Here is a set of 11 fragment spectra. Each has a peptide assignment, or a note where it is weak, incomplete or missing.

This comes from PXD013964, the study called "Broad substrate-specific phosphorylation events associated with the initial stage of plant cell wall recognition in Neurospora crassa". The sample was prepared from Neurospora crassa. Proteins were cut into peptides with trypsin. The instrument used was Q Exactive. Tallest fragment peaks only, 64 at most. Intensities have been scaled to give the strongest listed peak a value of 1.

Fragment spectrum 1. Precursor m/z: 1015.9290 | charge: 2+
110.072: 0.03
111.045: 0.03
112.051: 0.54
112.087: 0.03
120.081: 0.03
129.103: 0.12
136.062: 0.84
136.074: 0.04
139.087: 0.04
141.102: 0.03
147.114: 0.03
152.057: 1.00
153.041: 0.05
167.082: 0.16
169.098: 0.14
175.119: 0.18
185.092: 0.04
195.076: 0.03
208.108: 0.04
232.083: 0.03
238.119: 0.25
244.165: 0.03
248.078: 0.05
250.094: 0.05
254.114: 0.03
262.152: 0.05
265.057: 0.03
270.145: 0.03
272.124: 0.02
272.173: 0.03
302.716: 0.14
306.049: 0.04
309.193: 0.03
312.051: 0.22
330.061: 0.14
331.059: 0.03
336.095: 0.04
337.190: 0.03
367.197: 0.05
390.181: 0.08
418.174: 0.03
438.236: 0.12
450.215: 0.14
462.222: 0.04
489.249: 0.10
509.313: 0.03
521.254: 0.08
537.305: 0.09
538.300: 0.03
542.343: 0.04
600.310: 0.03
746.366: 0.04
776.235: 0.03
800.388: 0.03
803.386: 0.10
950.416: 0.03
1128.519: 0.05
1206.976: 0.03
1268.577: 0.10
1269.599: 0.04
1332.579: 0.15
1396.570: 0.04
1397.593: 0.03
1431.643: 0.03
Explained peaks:
112.087  R-17 immonium
175.119  y1
262.152  y2
270.145  b3-98
367.197  b4-98
438.236  b5-98
450.215  y4
521.254  y5
537.305  b6-98
746.366  y7
803.386  y8
950.416  y9
1128.519  y12-64
1332.579  y14-64
1396.570  y14
1431.643  y15-64
Call: S(+79.97)ISPAVGM(+15.99)GGQM(+15.99)GPQAGMSR [0.50] or SIS(+79.97)PAVGM(+15.99)GGQM(+15.99)GPQAGMSR [0.50]
Measured neutral mass: 2029.843 Da

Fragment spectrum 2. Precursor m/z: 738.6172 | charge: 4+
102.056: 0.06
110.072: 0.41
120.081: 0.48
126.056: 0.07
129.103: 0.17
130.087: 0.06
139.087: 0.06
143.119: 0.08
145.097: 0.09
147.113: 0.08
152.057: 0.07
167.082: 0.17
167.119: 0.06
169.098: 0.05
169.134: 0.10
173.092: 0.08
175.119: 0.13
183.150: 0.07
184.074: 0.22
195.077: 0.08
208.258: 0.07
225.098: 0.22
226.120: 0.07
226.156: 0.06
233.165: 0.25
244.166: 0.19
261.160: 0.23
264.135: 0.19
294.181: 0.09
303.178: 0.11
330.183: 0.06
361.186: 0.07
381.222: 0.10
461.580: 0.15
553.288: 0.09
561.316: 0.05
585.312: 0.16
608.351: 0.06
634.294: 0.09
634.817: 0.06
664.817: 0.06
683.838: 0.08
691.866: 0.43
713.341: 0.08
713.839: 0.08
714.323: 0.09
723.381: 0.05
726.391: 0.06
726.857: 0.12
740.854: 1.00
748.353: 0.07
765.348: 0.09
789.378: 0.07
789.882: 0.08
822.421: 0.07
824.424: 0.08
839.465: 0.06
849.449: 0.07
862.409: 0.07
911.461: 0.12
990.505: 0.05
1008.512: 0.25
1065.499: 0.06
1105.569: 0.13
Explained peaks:
110.072  H immonium
120.081  F immonium
129.103  y1-18
130.087  y1-17
145.097  a2
147.113  y1
173.092  b2
226.120  GPA internal
226.156  y2-18
244.166  y2
294.181  PPV internal
381.222  y3
553.288  y10^2
561.316  PLHVN internal
608.351  y5
723.381  y6
824.424  y7
911.461  y8
990.505  y9-18
1008.512  y9
1105.569  y10
Call: ATPPVS(+79.97)FGPASPLHVNPPPPSTDNIHPK [0.40] or ATPPVSFGPAS(+79.97)PLHVNPPPPSTDNIHPK [0.35] or AT(+79.97)PPVSFGPASPLHVNPPPPSTDNIHPK [0.10]
Measured neutral mass: 2950.440 Da

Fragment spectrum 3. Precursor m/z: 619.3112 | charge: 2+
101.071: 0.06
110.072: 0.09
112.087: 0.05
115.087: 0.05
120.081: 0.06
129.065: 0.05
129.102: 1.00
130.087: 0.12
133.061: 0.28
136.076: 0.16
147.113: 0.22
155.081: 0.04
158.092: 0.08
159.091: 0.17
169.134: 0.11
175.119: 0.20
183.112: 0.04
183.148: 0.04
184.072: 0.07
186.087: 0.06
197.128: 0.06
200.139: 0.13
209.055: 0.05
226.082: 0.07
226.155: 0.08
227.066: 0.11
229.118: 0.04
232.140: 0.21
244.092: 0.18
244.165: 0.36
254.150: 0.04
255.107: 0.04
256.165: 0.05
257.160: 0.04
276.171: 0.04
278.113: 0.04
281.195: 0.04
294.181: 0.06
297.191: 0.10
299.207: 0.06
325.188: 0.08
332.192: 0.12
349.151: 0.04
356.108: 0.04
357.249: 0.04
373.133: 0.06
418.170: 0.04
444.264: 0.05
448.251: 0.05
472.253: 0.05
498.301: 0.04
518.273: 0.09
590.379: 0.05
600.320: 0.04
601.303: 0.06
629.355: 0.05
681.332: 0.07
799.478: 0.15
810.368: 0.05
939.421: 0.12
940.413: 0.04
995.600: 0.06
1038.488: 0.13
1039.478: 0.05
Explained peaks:
101.071  Q immonium
129.102  y1-18
130.087  y1-17
136.076  Y immonium
147.113  y1
159.091  W immonium
183.112  b2-17
200.139  b2
257.160  y2-18
281.195  b3-18
299.207  b3
332.192  y3
518.273  y4
681.332  y5
810.368  y6
939.421  y7
1038.488  y8
Call: AKVEEYWGQK [0.99]
Measured neutral mass: 1236.608 Da

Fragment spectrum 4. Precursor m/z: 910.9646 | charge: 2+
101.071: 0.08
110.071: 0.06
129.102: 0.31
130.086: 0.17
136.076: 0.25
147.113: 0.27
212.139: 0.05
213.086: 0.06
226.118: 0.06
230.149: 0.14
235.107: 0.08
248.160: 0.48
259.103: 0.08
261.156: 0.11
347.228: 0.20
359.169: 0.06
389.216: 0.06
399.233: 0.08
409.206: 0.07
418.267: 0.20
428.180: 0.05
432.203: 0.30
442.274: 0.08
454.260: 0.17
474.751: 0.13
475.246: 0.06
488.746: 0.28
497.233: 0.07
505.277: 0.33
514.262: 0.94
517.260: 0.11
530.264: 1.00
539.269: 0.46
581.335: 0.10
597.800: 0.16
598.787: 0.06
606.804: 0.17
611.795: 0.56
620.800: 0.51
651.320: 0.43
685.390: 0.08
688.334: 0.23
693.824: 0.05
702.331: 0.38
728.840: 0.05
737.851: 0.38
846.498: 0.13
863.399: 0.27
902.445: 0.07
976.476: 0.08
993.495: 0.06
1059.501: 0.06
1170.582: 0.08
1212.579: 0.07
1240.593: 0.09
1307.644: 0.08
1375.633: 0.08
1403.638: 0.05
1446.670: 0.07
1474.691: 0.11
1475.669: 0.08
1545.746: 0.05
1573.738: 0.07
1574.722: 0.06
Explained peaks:
110.071  H immonium
129.102  y1-18
130.086  y1-17
136.076  Y immonium
147.113  y1
213.086  PD internal
230.149  y2-18
235.107  YA internal
248.160  y2
347.228  y3
399.233  b3
418.267  y4
428.180  TYY internal
432.203  b7^2
488.746  b8^2
497.233  b4-17
514.262  b4
530.264  b9-18^2
539.269  b9^2
581.335  y5
611.795  b10-18^2
620.800  b10^2
651.320  b5
693.824  b11-17^2
702.331  b11^2
728.840  b12-18^2
737.851  b12^2
863.399  b7
902.445  parent-17^2
976.476  b8
1240.593  b10
1474.691  b12
Call: RIEDHPDITYYAVTK [0.99]
Measured neutral mass: 1819.915 Da

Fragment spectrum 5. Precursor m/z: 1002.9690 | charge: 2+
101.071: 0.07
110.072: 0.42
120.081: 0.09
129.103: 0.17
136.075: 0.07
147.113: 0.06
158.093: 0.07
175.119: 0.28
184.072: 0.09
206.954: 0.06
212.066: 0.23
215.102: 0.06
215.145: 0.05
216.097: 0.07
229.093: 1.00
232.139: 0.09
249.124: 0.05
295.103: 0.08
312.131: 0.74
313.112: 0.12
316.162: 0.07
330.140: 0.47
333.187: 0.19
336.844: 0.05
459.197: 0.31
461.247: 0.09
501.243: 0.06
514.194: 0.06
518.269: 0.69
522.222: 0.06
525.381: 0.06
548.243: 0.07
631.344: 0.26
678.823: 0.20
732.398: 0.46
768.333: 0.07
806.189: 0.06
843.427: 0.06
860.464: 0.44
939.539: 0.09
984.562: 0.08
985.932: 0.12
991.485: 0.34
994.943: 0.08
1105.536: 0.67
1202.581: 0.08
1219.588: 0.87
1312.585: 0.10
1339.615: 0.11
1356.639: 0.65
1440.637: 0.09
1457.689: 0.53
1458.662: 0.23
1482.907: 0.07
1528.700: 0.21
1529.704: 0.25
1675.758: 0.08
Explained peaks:
101.071  Q immonium
110.072  H immonium
120.081  F immonium
158.093  y1-17
175.119  y1
212.066  b2-17
216.097  NT internal
229.093  b2
232.139  y2
249.124  TF internal
312.131  b3-18
313.112  b3-17
316.162  y3-17
330.140  b3
333.187  y3
459.197  b4-18
461.247  y5
501.243  y6-17
518.269  y6
548.243  b5
631.344  y7
678.823  y13^2
732.398  y8
768.333  b7-18
843.427  y9-17
860.464  y9
991.485  y10
1105.536  y11
1219.588  y12
1339.615  y13-17
1356.639  y13
1440.637  y14-17
1457.689  y14
1528.700  y15
1529.704  y15 iso1
Call: NNTFATHNNMQTLGGATGR [0.99]
Measured neutral mass: 2003.923 Da

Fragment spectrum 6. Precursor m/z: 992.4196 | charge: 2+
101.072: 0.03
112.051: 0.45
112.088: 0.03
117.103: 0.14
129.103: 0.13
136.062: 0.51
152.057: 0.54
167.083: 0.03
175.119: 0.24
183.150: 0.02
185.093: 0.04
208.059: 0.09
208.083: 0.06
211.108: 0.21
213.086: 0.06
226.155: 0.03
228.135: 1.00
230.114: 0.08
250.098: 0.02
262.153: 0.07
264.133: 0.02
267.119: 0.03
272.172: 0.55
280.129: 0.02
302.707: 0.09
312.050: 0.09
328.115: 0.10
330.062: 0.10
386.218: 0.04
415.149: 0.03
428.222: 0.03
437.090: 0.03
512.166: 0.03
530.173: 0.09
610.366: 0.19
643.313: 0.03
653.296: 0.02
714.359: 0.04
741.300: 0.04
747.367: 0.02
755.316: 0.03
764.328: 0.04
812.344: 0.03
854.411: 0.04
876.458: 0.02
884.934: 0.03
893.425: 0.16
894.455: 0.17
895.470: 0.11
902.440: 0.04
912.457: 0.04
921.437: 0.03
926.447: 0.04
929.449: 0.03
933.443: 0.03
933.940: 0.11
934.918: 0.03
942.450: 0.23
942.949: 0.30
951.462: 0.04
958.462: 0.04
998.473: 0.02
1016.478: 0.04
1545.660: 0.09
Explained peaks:
101.072  Q immonium
112.088  R-17 immonium
175.119  y1
211.108  b2-17
228.135  b2
230.114  SAA internal
272.172  y2
328.115  PDD internal
415.149  PDDS internal
428.222  y4-98
530.173  PDDSD internal
643.313  y7-98
714.359  y8-98
741.300  y7
812.344  y8
929.449  y11-98
1016.478  y12-98
1545.660  b17
Call: VQIPDDSDSGSAAGSASS(+79.97)PR [0.60] or VQIPDDSDSGSAAGSAS(+79.97)SPR [0.20] or VQIPDDSDSGSAAGS(+79.97)ASSPR [0.05]
Measured neutral mass: 1982.825 Da

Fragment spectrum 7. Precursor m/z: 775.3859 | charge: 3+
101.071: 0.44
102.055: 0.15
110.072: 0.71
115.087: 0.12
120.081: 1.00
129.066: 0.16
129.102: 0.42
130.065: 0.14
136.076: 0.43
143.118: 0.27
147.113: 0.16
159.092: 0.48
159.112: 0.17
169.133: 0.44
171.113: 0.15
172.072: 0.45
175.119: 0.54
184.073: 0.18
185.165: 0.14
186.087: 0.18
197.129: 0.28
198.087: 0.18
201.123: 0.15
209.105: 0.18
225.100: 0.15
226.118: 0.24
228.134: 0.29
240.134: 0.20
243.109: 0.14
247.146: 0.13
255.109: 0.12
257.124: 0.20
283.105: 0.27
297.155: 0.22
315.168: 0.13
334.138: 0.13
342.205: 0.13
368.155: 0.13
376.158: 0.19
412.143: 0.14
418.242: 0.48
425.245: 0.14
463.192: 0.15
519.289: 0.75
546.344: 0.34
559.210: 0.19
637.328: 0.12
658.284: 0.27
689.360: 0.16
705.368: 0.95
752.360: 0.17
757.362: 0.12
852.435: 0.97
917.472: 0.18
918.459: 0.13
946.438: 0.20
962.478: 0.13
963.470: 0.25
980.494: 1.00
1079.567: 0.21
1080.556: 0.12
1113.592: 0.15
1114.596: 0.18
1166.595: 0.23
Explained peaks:
101.071  Q immonium
102.055  E immonium
120.081  F immonium
129.066  AG internal
159.092  W immonium
172.072  b2
175.119  y1
186.087  NA internal
225.100  b3-18
228.134  VQ internal
243.109  b3
247.146  FV internal
257.124  QGA internal
283.105  b4-17
297.155  QSV-18 internal
315.168  QSV internal
334.138  GEF internal
412.143  b5-17
418.242  y4
519.289  y5
559.210  b6-17
658.284  b7-17
705.368  y6
852.435  y7
962.478  y8-18
963.470  y8-17
980.494  y8
1079.567  y9
1166.595  y10
Call: GNAGEFVVQGAQSVQFWTGSVR [0.90]
Measured neutral mass: 2323.136 Da

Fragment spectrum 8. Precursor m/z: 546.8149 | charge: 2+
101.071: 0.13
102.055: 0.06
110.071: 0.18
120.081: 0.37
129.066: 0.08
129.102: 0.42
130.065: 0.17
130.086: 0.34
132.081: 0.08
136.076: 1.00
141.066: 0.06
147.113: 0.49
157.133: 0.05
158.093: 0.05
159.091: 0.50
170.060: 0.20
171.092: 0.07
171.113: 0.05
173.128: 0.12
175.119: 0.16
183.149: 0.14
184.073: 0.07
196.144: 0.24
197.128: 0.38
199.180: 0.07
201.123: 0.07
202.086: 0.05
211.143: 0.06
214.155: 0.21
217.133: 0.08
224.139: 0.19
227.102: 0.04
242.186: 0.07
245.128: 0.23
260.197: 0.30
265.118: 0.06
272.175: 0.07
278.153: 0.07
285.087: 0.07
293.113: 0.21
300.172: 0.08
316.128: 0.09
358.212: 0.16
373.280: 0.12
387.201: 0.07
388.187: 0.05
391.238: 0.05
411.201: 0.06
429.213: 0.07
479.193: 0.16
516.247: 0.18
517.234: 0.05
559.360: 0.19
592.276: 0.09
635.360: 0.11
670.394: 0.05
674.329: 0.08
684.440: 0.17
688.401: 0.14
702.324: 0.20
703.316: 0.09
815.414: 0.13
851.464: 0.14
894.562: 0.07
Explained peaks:
101.071  a1
102.055  E immonium
129.102  y1-18
130.086  y1-17
136.076  Y immonium
147.113  y1
159.091  W immonium
214.155  a2
224.139  b2-18
242.186  y2-18
260.197  y2
265.118  YE-28 internal
272.175  WL-28 internal
293.113  YE internal
300.172  WL internal
316.128  EW internal
373.280  y3
387.201  b3-18
388.187  b3-17
411.201  EWL-18 internal
429.213  EWL internal
479.193  YEW internal
516.247  b4-18
517.234  b4-17
559.360  y4
592.276  LYEW internal
670.394  y5-18
688.401  y5
702.324  b5-18
815.414  b6-18
851.464  y6
Call: QLYEWLLK [0.90]
Measured neutral mass: 1091.615 Da

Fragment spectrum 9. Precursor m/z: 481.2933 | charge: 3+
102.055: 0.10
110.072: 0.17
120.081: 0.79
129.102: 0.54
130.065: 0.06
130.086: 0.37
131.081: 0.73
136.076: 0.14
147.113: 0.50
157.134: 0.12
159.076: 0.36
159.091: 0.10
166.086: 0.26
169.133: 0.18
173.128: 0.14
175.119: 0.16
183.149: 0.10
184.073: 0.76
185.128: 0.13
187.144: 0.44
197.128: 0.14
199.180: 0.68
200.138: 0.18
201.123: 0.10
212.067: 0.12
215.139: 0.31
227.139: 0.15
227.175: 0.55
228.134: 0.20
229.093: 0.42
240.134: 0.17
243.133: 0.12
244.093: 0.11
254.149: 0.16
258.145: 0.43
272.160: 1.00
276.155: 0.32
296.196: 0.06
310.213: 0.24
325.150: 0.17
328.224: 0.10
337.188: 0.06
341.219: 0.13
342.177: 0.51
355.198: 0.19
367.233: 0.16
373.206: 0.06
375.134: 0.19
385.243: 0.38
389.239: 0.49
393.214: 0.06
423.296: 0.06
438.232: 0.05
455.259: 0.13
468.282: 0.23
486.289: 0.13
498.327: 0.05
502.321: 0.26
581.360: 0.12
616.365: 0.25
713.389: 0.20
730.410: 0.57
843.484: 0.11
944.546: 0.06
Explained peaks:
102.055  E immonium
129.102  y1-18
130.086  y1-17
131.081  a2
147.113  y1
159.076  b2
254.149  b3-18
258.145  y2-18
272.160  b3
276.155  y2
310.213  LLT-18 internal
328.224  LLT internal
341.219  NLL internal
342.177  LNN internal
367.233  b4-18
385.243  b4
389.239  y3
455.259  LNNL internal
498.327  b5
502.321  y4
581.360  b6-18
616.365  y5
713.389  y6-17
730.410  y6
843.484  y7
944.546  y8
Call: SAILLTLNNLLEK [0.99]
Measured neutral mass: 1440.858 Da

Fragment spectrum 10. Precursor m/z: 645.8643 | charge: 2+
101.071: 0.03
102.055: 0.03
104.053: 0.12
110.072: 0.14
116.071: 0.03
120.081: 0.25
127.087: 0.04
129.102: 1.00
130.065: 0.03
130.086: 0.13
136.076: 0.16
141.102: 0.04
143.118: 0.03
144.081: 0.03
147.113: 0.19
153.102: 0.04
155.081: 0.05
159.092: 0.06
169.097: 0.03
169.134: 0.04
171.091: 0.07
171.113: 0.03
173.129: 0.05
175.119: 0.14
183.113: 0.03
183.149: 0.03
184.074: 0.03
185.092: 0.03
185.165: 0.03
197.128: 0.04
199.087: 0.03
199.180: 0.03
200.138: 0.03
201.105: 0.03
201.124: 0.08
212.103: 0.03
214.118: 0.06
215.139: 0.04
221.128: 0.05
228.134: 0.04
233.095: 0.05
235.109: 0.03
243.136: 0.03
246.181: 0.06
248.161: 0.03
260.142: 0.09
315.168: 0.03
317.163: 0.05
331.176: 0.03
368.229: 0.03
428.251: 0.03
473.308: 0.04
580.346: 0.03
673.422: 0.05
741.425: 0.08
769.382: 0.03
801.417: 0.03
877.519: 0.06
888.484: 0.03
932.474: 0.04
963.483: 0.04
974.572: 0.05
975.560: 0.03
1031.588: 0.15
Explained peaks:
104.053  M immonium
120.081  F immonium
129.102  y1-18
130.086  y1-17
147.113  y1
212.103  GPG internal
246.181  y2
260.142  b2
315.168  SLN internal
317.163  b3
428.251  SLNL internal
473.308  y4
580.346  y11^2
673.422  y6
877.519  y8
932.474  b9
974.572  y9
1031.588  y10
Call: MKGPGFSLNLVK [0.99]
Measured neutral mass: 1289.714 Da

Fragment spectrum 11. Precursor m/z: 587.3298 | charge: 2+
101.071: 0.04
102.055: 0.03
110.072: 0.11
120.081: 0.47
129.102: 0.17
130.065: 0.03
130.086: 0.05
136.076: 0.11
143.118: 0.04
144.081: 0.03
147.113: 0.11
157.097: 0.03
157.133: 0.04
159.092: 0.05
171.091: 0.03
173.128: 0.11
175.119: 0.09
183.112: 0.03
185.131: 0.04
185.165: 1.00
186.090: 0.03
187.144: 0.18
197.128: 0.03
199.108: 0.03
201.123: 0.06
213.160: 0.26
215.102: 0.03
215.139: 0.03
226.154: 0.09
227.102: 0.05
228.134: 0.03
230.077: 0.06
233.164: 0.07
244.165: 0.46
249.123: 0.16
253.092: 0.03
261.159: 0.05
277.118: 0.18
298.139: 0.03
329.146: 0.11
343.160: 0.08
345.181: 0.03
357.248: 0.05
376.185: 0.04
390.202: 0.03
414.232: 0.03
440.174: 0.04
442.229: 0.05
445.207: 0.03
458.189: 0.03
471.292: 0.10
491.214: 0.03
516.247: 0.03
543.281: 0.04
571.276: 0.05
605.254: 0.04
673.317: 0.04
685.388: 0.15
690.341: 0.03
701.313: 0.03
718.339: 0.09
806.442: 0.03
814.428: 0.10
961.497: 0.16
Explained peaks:
102.055  E immonium
120.081  F immonium
129.102  y1-18
130.086  y1-17
147.113  y1
185.165  a2
213.160  b2
215.102  VD internal
226.154  y2-18
228.134  NL internal
230.077  DN internal
233.164  IF-28 internal
244.165  y2
249.123  FE-28 internal
261.159  IF internal
277.118  FE internal
329.146  VDN internal
343.160  DNL internal
357.248  y3
376.185  FEV internal
390.202  IFE internal
442.229  VDNL internal
458.189  EVDN internal
471.292  y4
491.214  FEVD internal
685.388  y6
814.428  y7
961.497  y8
Call: VIFEVDNLPK [0.99]
Measured neutral mass: 1172.645 Da